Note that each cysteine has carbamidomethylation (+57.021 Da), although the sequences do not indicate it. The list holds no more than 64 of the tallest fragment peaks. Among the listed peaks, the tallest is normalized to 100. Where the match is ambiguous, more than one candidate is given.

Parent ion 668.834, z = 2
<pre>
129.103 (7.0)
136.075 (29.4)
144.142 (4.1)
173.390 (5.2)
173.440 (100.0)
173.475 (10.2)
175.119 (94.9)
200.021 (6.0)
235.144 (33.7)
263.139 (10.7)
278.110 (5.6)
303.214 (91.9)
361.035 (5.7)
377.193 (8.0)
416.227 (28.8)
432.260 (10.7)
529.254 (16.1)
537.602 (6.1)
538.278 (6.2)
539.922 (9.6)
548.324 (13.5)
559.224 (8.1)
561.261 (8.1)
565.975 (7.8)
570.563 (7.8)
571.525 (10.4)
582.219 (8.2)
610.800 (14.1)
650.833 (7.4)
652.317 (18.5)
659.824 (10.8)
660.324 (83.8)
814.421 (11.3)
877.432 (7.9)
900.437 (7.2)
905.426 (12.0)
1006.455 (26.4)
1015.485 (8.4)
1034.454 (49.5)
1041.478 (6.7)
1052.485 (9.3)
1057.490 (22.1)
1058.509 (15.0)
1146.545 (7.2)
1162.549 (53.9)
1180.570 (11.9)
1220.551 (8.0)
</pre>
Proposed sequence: VYNENREEKR (98%)
Modified residues: none
Chemical formula: C55H89N19O20
Calculated mass: 1335.6531 Da
Explained intensity: 58%
Bond coverage: 5 of 9
Taxon: Fusobacterium nucleatum
Precursor neutral mass: 1335.653 Da
Peak annotations: 136.075 [Y immonium]; 175.119 [y(1)]; 235.144 [a(2)]; 263.139 [b(2)]; 303.214 [y(2)]; 416.227 [y(6)++]; 432.260 [y(3)]; 529.254 [y(8)-NH3++]; 659.824 [prec-H2O++]; 660.324 [prec-NH3++]; 814.421 [y(6)-NH3]; 1006.455 [a(8)]; 1034.454 [b(8)]; 1162.549 [b(9)]

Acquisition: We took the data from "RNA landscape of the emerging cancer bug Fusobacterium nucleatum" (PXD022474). Biological source: Fusobacterium nucleatum subsp. nucleatum ATCC 23726. The study maps the RNA landscape of Fusobacterium nucleatum and tests the regulatory sRNA FoxI by proteomics. Total protein or outer membrane fractions were analysed from bacteria carrying an empty vector, a FoxI overexpression plasmid, or a plasmid expressing the mutant FoxI-3C, with a gel region of interest analysed. Sample conditions: strain: ATCC 23726. Protease for the digest: trypsin. Precursors were fragmented using HCD; instrument: Orbitrap Fusion.